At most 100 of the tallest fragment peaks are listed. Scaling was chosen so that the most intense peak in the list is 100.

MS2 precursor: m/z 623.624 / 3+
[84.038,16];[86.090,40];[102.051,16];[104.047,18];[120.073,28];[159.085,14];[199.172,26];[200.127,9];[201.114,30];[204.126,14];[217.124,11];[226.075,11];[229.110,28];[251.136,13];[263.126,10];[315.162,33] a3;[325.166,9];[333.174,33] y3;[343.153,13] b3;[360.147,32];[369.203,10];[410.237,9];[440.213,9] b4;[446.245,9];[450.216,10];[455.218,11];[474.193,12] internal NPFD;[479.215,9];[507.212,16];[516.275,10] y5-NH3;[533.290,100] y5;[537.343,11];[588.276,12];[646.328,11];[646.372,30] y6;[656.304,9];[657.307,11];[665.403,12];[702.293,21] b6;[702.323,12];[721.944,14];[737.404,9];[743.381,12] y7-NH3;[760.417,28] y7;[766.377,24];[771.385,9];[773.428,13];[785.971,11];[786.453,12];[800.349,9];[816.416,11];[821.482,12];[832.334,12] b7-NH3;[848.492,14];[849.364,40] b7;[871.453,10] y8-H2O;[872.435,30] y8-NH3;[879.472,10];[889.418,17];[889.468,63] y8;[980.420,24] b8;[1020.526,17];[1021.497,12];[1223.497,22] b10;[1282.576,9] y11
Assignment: VENPFDFMENISLEGK
Confidence: high, 99%
Molecular formula: C83H125N19O28S
Calculated monoisotopic mass: 1867.8662 Da
Cleavages seen: 10 of 15
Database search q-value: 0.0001
Stretches of unproven order: V1-N3, S12-L13, E14-K16

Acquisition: Derived from Homo sapiens. Conditions of this sample: strain: 201B7 induced pluripotent stem cell line (passage 32); material: cell lysate tryptic digest. Protein cleavage by trypsin. MS instrument: TripleTOF 5600.